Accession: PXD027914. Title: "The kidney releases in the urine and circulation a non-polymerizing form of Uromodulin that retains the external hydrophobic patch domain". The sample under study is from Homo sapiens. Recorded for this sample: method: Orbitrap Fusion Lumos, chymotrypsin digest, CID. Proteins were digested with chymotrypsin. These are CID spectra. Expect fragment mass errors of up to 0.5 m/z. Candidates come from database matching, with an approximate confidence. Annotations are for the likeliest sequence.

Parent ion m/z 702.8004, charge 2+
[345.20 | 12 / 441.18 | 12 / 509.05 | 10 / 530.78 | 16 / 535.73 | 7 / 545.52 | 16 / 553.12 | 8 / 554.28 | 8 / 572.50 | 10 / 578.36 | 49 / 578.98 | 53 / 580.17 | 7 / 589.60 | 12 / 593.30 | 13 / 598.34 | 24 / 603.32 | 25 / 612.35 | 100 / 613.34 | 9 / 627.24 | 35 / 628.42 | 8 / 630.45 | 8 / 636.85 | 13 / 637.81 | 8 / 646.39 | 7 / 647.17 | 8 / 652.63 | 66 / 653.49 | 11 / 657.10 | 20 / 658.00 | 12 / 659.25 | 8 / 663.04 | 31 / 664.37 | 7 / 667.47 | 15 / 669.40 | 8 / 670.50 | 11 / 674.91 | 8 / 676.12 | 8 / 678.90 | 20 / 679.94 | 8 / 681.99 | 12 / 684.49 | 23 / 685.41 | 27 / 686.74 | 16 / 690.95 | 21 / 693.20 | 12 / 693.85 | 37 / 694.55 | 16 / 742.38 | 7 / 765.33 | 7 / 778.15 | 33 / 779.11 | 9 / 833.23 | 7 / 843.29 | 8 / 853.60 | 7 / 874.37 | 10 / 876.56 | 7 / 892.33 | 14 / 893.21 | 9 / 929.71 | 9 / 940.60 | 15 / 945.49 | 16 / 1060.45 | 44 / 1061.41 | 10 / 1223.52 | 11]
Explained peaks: y2 (345.20), b6-H2O or b11^2 (612.35), b6 (630.45), y11^2 (659.25), prec-H2O^2 (693.85), b8 (874.37), b9 (945.49), b10 (1060.45), b10 13C (1061.41), b11 (1223.52)
Best match: SGLRSEDEADYY 0.99
Molecular formula: C59H85N15O25
Calculated mass: 1403.5841 Da
Precursor error: +1.5 ppm
Explained intensity: 23%
Backbone bonds with an ion: 6 of 11
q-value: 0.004
Protein: Immunoglobulin lambda variable 1-47 (IGLV1-47, P01700)
Organism: Homo sapiens
Specificity: one end was not made by the enzyme
Residues whose order the peaks leave open: G2-E6, D7-E8